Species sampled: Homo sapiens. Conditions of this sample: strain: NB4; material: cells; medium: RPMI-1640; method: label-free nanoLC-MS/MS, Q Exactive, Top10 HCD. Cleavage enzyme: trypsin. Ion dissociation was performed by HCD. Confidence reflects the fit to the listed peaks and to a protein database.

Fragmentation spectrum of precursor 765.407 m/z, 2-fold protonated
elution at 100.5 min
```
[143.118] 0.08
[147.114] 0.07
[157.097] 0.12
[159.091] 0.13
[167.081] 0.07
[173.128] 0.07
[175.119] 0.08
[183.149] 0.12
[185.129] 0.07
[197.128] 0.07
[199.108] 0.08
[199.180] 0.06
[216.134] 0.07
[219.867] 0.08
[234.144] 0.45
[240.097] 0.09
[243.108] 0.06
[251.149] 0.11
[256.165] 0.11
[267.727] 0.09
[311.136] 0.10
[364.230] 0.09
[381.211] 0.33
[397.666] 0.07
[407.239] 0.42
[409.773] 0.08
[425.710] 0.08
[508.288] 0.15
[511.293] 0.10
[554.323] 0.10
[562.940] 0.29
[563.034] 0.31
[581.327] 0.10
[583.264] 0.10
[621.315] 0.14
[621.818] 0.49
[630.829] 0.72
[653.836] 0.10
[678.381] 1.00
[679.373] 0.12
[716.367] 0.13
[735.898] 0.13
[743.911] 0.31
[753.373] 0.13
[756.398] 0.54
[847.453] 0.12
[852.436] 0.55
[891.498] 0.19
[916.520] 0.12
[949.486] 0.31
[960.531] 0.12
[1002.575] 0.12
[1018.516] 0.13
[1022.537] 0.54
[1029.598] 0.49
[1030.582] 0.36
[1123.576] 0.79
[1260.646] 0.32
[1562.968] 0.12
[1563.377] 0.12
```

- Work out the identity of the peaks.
  147.114 -> y(1), 157.097 -> b(1), 197.128 -> internal VP, 216.134 -> y(2)-H2O, 234.144 -> y(2), 251.149 -> internal LH, 381.211 -> y(3), 407.239 -> b(3), 508.288 -> b(4), 581.327 -> y(5), 621.315 -> b(5)-H2O, 621.818 -> y(11)-H2O(2+), 630.829 -> y(11)(2+), 678.381 -> y(6), 753.373 -> b(6), 756.398 -> prec-H2O(2+), 852.436 -> b(7), 891.498 -> y(8), 949.486 -> b(8), 1018.516 -> b(9)-H2O, 1022.537 -> y(9), 1123.576 -> y(10), 1260.646 -> y(11)

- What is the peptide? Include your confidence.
    [+43.0058]-LLHTMNVPSLFSK (99%)

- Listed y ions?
  y1, y2, y3, y5, y6, y8, y9, y10 and y11.